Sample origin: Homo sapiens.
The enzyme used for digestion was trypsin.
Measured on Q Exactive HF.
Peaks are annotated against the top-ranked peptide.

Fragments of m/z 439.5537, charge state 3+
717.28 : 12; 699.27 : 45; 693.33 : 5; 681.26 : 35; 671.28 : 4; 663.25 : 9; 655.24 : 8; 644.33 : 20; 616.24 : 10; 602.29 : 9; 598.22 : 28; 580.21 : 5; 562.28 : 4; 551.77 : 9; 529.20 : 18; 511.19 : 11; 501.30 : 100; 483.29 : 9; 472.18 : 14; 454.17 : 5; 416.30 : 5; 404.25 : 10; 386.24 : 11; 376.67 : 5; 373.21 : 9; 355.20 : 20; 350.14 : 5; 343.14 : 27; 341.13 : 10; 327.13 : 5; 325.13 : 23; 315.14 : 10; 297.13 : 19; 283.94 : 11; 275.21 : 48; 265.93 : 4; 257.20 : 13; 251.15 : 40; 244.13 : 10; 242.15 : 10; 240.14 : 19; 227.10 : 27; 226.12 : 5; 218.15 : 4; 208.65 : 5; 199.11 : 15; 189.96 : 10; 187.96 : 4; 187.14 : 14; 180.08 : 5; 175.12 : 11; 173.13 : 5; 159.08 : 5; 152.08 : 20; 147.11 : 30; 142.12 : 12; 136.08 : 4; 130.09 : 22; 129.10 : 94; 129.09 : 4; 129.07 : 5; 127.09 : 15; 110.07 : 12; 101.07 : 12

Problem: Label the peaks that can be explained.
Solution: 147.11 is y1 +K, 275.21 is y2 +K, 404.25 is y3 +E, 501.30 is y4 +P, 251.15 is y4 2+, 180.08 is b1 +(ac)-H, 343.14 is b2 +Y, 472.18 is b3 +E, 529.20 is b4 +G, 616.24 is b5 +S, 717.28 is b6 +T, 129.10 is y1-H2O, 130.09 is y1-NH3, 257.20 is y2-H2O, 386.24 is y3-H2O, 483.29 is y4-H2O, 242.15 is y4-H2O 2+, 325.13 is b2-H2O, 454.17 is b3-H2O, 511.19 is b4-H2O, 598.22 is b5-H2O, 699.27 is b6-H2O, 350.14 is b6-H2O 2+, 152.08 is a1, 315.14 is a2, 199.11 is internal PE-CO, 227.10 is internal PE, 355.20 is internal PEK, 110.07 is immonium H, 136.08 is immonium Y

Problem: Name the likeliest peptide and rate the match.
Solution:
- (ac)-HYEGSTVPEKK 0.90